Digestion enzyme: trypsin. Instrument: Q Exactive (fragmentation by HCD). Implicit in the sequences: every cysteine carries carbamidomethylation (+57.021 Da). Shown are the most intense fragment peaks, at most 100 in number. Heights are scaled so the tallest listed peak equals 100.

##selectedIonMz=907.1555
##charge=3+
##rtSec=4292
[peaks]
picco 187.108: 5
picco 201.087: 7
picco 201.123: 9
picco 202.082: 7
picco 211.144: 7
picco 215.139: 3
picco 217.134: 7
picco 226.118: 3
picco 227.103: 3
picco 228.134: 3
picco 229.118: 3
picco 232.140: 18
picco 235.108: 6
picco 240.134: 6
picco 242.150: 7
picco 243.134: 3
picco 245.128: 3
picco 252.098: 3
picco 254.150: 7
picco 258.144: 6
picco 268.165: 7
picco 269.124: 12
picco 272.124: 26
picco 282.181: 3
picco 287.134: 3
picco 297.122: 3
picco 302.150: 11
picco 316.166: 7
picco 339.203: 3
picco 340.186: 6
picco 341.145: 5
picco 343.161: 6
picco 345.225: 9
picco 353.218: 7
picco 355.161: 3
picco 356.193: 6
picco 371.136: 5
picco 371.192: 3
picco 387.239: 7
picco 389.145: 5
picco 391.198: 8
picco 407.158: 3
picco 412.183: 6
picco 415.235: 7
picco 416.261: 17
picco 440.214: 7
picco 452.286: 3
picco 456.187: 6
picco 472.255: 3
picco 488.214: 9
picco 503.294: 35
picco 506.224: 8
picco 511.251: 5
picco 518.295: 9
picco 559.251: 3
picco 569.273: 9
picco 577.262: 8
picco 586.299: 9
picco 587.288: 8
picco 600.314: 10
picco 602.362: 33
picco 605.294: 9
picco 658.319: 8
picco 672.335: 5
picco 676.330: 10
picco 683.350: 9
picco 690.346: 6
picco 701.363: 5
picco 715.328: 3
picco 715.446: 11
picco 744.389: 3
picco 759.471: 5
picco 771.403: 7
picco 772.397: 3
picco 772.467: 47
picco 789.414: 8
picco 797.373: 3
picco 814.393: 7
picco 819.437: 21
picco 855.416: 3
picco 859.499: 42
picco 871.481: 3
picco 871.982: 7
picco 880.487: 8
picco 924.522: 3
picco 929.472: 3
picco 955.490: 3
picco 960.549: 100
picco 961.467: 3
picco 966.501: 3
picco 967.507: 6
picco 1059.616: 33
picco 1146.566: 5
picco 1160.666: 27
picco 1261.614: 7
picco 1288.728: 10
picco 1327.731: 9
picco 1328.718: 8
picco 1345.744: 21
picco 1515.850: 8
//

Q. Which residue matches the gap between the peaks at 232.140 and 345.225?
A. Here the gap is 113.085, a match for leucine or isoleucine (L/I) with its residue mass of 113.084.

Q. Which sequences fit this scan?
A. VGDFSVAIGNPFGLGQTVTSGIVSALGR (secure, 99%)

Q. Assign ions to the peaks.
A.
ion	m/z
y2	232.140
y3	345.225
y4	416.261
y5	503.294
y6	602.362
y7	715.446
y8	772.467
y9	859.499
y10	960.549
y11	1059.616
y12	1160.666
y13	1288.728
y14	1345.744
y16	1515.850
y18²⁺	880.487
b3	272.124
b5	506.224
b6	605.294
b7	676.330
b8	789.414
b13	1261.614
y14-H2O	1327.731
y14-NH3	1328.718
y18-H2O²⁺	871.481
y18-NH3²⁺	871.982
b5-H2O	488.214
b6-H2O	587.288
b7-H2O	658.319
b8-H2O	771.403
internal SV	187.108
internal TV	201.123
internal PF-CO	217.134
internal GLG	228.134
internal FS	235.108
internal SVA-H2O	240.134
internal AIG	242.150
internal PF	245.128
internal SVA	258.144
internal GNP	269.124
internal GQT	287.134
internal PFG	302.150
internal AIGN	356.193
internal GDFS	407.158
internal PFGL	415.235
internal PFGLG	472.255
internal PFGLGQ	600.314

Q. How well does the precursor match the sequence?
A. Referenced to the computed m/z of 907.1520, the error is +3.9 ppm.

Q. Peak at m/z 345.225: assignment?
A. m/z 345.225 is y3: the last 3 residues (LGR), charge 1+.

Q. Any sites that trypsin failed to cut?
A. None were missed.